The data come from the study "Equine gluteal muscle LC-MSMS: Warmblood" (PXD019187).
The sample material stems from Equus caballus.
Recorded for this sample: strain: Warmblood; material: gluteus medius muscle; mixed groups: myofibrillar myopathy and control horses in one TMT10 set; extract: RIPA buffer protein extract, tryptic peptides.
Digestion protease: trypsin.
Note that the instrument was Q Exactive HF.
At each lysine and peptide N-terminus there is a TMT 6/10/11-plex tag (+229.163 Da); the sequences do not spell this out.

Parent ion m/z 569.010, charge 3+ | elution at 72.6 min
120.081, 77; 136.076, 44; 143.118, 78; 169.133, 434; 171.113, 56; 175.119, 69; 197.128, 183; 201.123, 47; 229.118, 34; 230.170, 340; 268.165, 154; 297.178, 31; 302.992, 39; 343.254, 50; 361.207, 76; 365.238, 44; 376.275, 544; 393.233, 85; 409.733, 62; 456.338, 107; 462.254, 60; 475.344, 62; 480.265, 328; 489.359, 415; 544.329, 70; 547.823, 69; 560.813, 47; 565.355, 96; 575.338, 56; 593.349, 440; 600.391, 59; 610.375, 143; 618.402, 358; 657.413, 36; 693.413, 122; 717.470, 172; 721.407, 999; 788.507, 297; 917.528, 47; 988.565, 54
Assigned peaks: 376.275 [y1]; 489.359 [y2]; 618.402 [y3]; 717.470 [y4]; 788.507 [y5]; 393.233 [b1]; 480.265 [b2]; 593.349 [b3]; 721.407 [b4]; 917.528 [b6]; 988.565 [b7]; 600.391 [y3-H2O]; 462.254 [b2-H2O]; 575.338 [b3-H2O]; 365.238 [a1]; 565.355 [a3]; 693.413 [a4]; 143.118 [VA-CO internal]; 169.133 [PV-CO internal]; 171.113 [VA internal]; 197.128 [PV internal]; 201.123 [SL internal]; 229.118 [VE internal]; 268.165 [PVA internal]; 136.076 [immonium Y]; 230.170 [cleaved tag]
Top candidate: YSLQPVAVELK (secure)
PTMs: only the fixed ones
Matched intensity: 86%
Backbone bonds with an ion: 9 of 10